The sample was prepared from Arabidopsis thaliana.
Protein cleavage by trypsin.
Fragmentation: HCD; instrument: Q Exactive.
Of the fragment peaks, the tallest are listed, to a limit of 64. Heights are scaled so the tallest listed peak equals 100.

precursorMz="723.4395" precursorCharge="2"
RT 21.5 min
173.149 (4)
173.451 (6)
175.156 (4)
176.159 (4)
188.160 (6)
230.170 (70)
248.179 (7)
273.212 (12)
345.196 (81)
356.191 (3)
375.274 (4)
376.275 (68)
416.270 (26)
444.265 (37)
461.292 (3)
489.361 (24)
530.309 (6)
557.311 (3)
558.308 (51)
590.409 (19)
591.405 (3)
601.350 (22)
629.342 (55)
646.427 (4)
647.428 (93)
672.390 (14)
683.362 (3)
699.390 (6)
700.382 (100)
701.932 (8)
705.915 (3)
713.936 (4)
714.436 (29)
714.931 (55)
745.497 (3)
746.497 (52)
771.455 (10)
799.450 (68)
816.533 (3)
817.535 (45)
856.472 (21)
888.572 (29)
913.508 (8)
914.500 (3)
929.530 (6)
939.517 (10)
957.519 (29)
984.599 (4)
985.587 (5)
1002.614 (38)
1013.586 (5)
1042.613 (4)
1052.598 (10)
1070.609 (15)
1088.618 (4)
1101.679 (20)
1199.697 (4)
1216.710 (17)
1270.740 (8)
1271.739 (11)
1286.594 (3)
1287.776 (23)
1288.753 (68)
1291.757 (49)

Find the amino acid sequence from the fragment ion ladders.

Precursor m/z 723.4395, charge 2+, neutral mass 1444.864 Da.

y-ion series, C-terminus onward, starting at 19.018 (water plus a proton):
y1 376.275: +357.257 = K(+229.16)
y2 489.361: +113.086 = L/I
y3 590.409: +101.048 = T
y4 647.428: +57.019 = G
y5 746.497: +99.069 = V
y6 817.535: +71.038 = A
y7 888.572: +71.037 = A
y8 1002.614: +114.042 = N
y9 1101.679: +99.065 = V
Taking the last y ion from MH+ leaves 344.19 = D with the terminal +229.16

b series from the N-terminal end, starting value H+ (1.007):
b1 345.196: +344.189 = D with the terminal +229.16
b2 444.265: +99.069 = V
b3 558.308: +114.043 = N
b4 629.342: +71.034 = A
b5 700.382: +71.040 = A
b6 799.450: +99.068 = V
b7 856.472: +57.022 = G
b8 957.519: +101.047 = T
b9 1070.609: +113.090 = L/I
Difference between MH+ less water and the last b ion: 357.25 = K(+229.16)

The assignment is [TMT6plex]-DVNAAVGTIK[TMT6plex], and calculation gives its mass as 1444.866 Da. These steps cannot tell L from I.

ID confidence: 0.99
Annotation: 376.275 is y1 | 489.361 is y2 | 590.409 is y3 | 647.428 is y4 | 746.497 is y5 | 817.535 is y6 | 888.572 is y7 | 1002.614 is y8 | 1101.679 is y9 | 345.196 is b1 | 444.265 is b2 | 558.308 is b3 | 629.342 is b4 | 700.382 is b5 | 799.450 is b6 | 856.472 is b7 | 957.519 is b8 | 1070.609 is b9 | 984.599 is y8-H2O | 985.587 is y8-NH3 | 683.362 is b5-NH3 | 939.517 is b8-H2O | 1052.598 is b9-H2O | 416.270 is a2 | 530.309 is a3 | 601.350 is a4 | 672.390 is a5 | 771.455 is a6 | 929.530 is a8 | 1042.613 is a9 | 714.436 is parent-H2O++ | 714.931 is parent-NH3++ | 356.191 is VNAA internal | 230.170 is cleaved tag